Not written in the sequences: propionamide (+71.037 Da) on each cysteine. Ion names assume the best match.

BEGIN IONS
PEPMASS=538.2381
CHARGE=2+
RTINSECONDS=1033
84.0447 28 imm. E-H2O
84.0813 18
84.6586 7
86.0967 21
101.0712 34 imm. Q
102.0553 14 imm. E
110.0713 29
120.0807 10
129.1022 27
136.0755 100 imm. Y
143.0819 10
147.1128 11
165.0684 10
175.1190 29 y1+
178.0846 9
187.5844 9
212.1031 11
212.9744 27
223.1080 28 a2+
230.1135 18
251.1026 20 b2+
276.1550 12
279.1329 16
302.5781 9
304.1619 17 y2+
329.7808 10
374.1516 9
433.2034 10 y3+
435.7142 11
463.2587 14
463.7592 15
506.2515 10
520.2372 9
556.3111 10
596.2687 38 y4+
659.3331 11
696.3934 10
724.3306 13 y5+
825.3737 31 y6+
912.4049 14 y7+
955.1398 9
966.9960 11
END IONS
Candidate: YSTQYEER 99%
Elemental formula: C46H66N12O18 | Share of listed intensity explained: 50% | Cleavages seen: 7 of 7 | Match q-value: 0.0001 | Protein: Protein CASP (CUX1, A0AAA9SJ86) | Location: 659-666 | Taxon: Bos taurus | Precursor neutral mass: 1074.462 Da

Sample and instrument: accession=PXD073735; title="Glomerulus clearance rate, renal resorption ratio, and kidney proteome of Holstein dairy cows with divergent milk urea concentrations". Organism(s): Bos taurus. Conditions of this sample: strain: German Holstein; material: kidney cortex and medulla; medium: total mixed ration, 15% crude protein. The sample was digested using trypsin. The data come from Q Exactive HF.